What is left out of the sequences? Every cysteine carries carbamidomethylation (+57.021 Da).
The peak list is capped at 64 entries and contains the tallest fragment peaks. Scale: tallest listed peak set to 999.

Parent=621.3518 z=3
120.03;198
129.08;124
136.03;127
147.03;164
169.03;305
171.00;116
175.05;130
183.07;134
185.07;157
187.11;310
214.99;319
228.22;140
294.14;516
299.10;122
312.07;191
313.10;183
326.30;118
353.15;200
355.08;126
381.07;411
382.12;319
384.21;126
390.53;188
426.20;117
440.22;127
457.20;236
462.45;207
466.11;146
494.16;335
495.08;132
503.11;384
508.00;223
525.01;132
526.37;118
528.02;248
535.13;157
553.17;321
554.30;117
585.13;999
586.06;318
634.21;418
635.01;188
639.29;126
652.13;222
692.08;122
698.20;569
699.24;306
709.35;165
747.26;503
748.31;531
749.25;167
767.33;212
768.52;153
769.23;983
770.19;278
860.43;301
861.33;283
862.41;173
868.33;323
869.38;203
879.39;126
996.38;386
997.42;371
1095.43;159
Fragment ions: y1 +K = 147.03; y2 +F = 294.14; y3 +Y = 457.20; y4 +A = 528.02; y5 +G = 585.13; y6 +L = 698.20; y7 +A = 769.23; y8 +V = 868.33; y10 +GA = 996.38; y11 +V = 1095.43; b2 +VD = 214.99; b3 +P = 312.07; b10^2 = 462.45; b6 or b14^2 = 639.29; imm F = 120.03; imm Y = 136.03; y5 iso1 = 586.06; y6 iso1 = 699.24; y7 iso1 = 770.19; y8 iso1 = 869.38
Suggested sequence: VDPLTIGAVGAVALGAYFK 0.99
Modified residues: none
Monoisotopic mass: 1861.0349 Da
Precursor error: -0.7 ppm
Share of listed intensity explained: 42%
Cleavages seen: 13 of 18
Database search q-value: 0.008
Neutral mass: 1861.034 Da
Stretches of unproven order: V1-D2, L4-A8

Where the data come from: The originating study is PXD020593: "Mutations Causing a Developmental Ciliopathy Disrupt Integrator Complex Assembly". The study's record names Drosophila melanogaster and Homo sapiens. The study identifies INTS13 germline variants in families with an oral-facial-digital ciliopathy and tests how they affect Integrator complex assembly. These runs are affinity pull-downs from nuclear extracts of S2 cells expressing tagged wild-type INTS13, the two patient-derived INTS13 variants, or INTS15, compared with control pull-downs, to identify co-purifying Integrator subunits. Conditions of this sample: strain: S2. The proteins underwent trypsin digestion. Tandem mass spectra were obtained on Orbitrap Fusion. Fragment masses are of low resolution, good to about 0.5 m/z.